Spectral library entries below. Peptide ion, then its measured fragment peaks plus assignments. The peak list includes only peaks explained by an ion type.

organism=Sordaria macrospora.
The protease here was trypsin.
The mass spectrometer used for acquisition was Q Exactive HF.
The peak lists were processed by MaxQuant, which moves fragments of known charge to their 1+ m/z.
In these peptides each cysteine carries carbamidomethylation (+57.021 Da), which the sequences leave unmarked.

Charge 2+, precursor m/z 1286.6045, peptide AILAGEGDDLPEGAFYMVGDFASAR
183.150: I = 13 internal LP-CO
185.129: I = 338 b2
187.072: I = 78 internal GE
199.181: I = 12 internal IL-CO
211.144: I = 37 internal LP
227.103: I = 39 internal PE
227.175: I = 16 internal IL
242.150: I = 73 internal LAG
244.093: I = 34 internal GEG
246.156: I = 84 y2
258.111: I = 70 internal AGE
284.124: I = 46 internal PEG
288.084: I = 50 internal GDD
298.213: I = 468 b3
333.188: I = 186 y3
341.255: I = 41 a4
355.162: I = 67 internal PEGA
359.119: I = 64 internal GEGD
369.250: I = 97 b4
371.193: I = 89 internal LAGE
397.209: I = 34 internal LPEG
404.226: I = 128 y4
426.272: I = 38 b5
527.321: I = 44 a6
551.295: I = 598 y5
555.318: I = 67 b6
666.319: I = 73 y6
723.344: I = 648 y7
822.414: I = 272 y8
824.380: I = 112 b9-H2O
842.391: I = 192 b9
937.462: I = 51 b10-H2O
953.455: I = 367 y9
1116.514: I = 235 y10
1263.581: I = 227 y11
1391.643: I = 232 y13
1520.682: I = 40 y14
1617.736: I = 999 y15
1730.805: I = 43 y16
1845.842: I = 31 y17
Probability: 0.99

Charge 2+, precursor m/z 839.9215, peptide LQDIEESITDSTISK
129.103: I = 180 y1-H2O
130.087: I = 158 y1-NH3
147.113: I = 185 y1
183.114: I = 106 internal SI-H2O
197.130: I = 48 internal IT-H2O
201.124: I = 310 internal SI
214.156: I = 52 a2
215.140: I = 44 internal IT
216.098: I = 25 internal QD-CO
216.135: I = 38 y2-H2O
225.124: I = 355 b2-NH3
229.119: I = 365 internal DI
234.145: I = 253 y2
241.082: I = 25 internal EE-H2O
242.150: I = 774 b2
243.132: I = 30 internal IE
244.093: I = 357 internal QD
259.093: I = 45 internal EE
302.169: I = 30 internal SIT
339.167: I = 26 b3-H2O
340.151: I = 184 b3-NH3
347.229: I = 78 y3
357.177: I = 999 b3
372.177: I = 26 internal IEE
448.275: I = 53 y4
486.222: I = 87 internal QDIE
535.314: I = 206 y5
650.336: I = 92 y6
751.386: I = 265 y7
864.468: I = 108 y8
951.499: I = 158 y9
1080.542: I = 171 y10
1209.597: I = 203 y11
Probability: 0.99

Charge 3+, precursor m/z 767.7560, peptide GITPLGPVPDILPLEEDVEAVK
169.134: I = 121 internal PV-CO
171.113: I = 339 b2
183.150: I = 916 internal PL-CO
185.092: I = 40 internal PD-CO
187.145: I = 23 internal IT-CO
197.129: I = 61 internal PV
201.124: I = 45 internal DI-CO
211.145: I = 490 internal PL
213.088: I = 430 internal PD
215.139: I = 42 internal IT
229.118: I = 37 internal DI
243.134: I = 48 internal LE
244.167: I = 36 a3
246.182: I = 105 y2
254.151: I = 106 b3-H2O
268.166: I = 114 internal PLG
272.161: I = 289 b3
300.156: I = 42 internal VEA
312.192: I = 39 internal ITP
317.220: I = 169 y3
326.171: I = 407 internal PDI
340.187: I = 199 internal PLE
341.220: I = 58 a4
351.204: I = 48 b4-H2O
367.235: I = 40 internal LGPV
369.214: I = 50 b4
409.208: I = 47 internal PVPD
415.183: I = 46 internal DVEA
428.252: I = 20 y4-H2O
439.254: I = 129 internal PDIL
446.262: I = 182 y4
464.288: I = 435 b5-H2O
469.230: I = 124 internal PLEE
473.187: I = 43 internal EEDV
482.302: I = 21 b5
521.309: I = 61 b6-H2O
522.296: I = 45 internal PVPDI
539.316: I = 56 b6
545.332: I = 206 y5
564.793: I = 64 y10++
584.257: I = 232 internal PLEED
635.382: I = 19 internal PVPDIL
660.360: I = 121 y6
683.323: I = 73 internal PLEEDV
717.431: I = 89 b8-H2O
735.441: I = 170 b8
900.434: I = 63 y8-H2O
918.444: I = 463 y8
947.528: I = 89 b10
1031.527: I = 262 y9
1042.586: I = 66 b11-H2O
1060.603: I = 242 b11
1128.579: I = 999 y10
1155.676: I = 41 b12-H2O
1173.695: I = 73 b12
1241.659: I = 53 y11
1566.816: I = 41 y14
Probability: 0.99